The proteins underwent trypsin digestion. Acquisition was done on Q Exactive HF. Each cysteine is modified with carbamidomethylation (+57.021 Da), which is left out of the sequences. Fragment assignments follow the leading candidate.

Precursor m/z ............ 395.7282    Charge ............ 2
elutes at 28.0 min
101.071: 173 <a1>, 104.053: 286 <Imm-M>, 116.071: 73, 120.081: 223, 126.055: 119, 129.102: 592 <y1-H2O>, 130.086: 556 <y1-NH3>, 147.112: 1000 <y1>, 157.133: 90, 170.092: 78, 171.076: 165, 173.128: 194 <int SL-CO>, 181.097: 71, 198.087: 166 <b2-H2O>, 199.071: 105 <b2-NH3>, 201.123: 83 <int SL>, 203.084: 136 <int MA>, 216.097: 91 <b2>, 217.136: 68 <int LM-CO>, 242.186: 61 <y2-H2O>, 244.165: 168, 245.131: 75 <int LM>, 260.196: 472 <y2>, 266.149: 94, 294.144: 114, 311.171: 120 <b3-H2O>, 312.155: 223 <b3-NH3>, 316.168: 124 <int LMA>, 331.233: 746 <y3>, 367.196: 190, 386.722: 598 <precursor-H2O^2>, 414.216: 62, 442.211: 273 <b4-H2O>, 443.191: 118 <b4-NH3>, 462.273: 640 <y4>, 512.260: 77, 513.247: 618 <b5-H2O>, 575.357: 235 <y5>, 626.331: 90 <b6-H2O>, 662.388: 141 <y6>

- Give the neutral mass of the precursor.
  It comes to 789.442 Da, via (m/z − 1.00728) × 2.

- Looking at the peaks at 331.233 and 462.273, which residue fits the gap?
  Difference 131.040, in line with methionine (M) (residue mass 131.040).

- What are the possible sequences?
  QSLMALK (confidence 0.99)

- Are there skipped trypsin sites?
  No missed sites.